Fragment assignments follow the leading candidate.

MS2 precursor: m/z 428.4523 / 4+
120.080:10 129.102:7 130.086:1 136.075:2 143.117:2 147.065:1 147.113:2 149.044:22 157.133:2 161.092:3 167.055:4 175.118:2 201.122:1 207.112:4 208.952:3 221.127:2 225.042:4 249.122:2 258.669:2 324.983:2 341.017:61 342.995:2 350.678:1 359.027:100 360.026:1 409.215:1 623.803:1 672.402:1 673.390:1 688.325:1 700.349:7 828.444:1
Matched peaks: y1 at 175.118, y3 at 409.215, y6 at 700.349, y6++ at 350.678, y7 at 828.444, y10++ at 623.803, y11++ at 688.325, a2 at 161.092, immonium F at 120.080
Likeliest peptide: TSFEEW[+31.9898]AKPGHFSR
How sure: 40%
Next best: nothing close
Measured neutral mass: 1709.780 Da

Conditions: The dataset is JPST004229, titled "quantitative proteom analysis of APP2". Sampled organism(s): Arabidopsis thaliana. The study examines how Rubisco large subunit (RbcL) in Arabidopsis is processed at its N-terminus by chloroplast aminopeptidases (MetAP1C, AMPP2) and the acetyltransferase GNAT7. It asks how disrupting this pathway affects Rubisco assembly, stimulation and stability. This dataset is a quantitative proteome analysis related to AMPP2. Protein cleavage by trypsin. How were the spectra acquired? On Orbitrap Exploris 480, using HCD.